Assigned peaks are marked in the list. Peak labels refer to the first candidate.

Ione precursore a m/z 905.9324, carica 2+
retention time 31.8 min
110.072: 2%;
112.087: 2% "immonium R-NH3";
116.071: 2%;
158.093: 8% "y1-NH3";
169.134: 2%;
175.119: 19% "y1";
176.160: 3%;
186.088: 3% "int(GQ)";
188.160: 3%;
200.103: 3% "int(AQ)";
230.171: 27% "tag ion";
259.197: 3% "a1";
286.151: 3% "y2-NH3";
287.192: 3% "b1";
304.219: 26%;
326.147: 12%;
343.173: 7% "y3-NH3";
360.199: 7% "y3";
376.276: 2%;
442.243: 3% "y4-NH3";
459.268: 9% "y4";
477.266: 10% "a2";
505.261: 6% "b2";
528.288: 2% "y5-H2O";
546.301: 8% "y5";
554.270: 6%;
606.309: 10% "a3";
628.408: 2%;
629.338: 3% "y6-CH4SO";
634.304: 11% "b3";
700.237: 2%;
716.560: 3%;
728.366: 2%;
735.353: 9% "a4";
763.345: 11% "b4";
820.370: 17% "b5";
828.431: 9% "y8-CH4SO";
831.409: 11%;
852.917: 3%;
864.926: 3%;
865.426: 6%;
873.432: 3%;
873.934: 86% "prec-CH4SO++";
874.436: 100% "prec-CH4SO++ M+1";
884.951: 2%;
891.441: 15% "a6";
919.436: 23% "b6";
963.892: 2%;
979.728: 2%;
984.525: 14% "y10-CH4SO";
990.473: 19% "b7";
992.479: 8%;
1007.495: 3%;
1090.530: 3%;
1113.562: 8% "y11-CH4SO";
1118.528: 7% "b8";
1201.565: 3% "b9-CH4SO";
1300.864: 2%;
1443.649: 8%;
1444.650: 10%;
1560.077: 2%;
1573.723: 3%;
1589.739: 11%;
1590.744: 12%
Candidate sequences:
1. [TMT6plex]-GW[Dioxidation]EEGVAQM[Oxidation]SVGQR	good
Molecular formula: C72[13C]4H120N21[15N]O27S
Cleavages seen: 12 of 13
From protein: Peptidyl-prolyl cis-trans isomerase FKBP1A (Fkbp1a, P26883)
Residues: 59-72
Organism: Mus musculus

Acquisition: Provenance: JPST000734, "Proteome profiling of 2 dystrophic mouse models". The analysed material came from Mus musculus. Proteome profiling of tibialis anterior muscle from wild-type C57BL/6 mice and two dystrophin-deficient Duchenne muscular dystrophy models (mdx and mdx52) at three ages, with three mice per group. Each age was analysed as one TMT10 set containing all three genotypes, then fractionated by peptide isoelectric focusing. Sample details: strain: C57BL/6 background; material: tibialis anterior muscle; health: mixed: healthy and Duchenne muscular dystrophy models; time: 16 weeks of age; multiplexed genotypes: wild type, mdx, mdx52 (3 mice each); fraction: IEF fraction 45. Cleavage enzyme: trypsin. Mass spectrometer: Q Exactive. Fragmentation method: HCD.